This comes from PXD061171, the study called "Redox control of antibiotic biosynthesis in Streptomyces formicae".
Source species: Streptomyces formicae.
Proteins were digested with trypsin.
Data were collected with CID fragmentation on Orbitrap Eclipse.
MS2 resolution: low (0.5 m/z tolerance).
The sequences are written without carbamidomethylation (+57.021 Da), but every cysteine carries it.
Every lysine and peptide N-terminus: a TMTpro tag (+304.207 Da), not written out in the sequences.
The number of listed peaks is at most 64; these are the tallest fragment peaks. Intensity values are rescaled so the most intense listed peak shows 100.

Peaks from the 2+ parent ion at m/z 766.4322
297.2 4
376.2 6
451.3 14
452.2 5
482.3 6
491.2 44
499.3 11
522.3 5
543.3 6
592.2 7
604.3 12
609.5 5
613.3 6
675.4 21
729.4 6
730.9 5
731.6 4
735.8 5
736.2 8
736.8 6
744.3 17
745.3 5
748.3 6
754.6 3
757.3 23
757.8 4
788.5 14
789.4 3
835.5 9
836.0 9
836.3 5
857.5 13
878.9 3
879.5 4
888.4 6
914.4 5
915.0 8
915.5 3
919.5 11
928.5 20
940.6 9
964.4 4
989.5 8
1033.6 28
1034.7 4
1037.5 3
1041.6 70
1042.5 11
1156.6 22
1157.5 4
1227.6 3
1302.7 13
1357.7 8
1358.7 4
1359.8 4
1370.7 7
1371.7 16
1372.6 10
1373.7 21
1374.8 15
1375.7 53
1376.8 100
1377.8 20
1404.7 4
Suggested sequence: ADLALMNPGGIR
Estimated confidence: almost certain
Modifications: only the fixed ones
Molecular formula: C60[13C]7H115N17[15N]2O19S
Mass error: -0.9 ppm
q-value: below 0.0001
Protein's organism: Streptomyces formicae
Neutral mass: 1530.850 Da
Order taken from the database: P8-I11
Annotation: y10 1041.6, b2 491.2, b7 1033.6, p-H2O 2+ 757.3, y11 1156.6, b4 675.4, y9 928.5, y7 744.3, b5 788.5, y8 857.5, b3 604.3, y10 M+1 1042.5, y5 499.3, b6 919.5, b11 1357.7, y6 613.3, b1 376.2, y5-NH3 482.3, y7 M+1 745.3, b11 M+1 1358.7, b7 M+1 1034.7, y11 M+1 1157.5, b10-NH3 1227.6, b5 M+1 789.4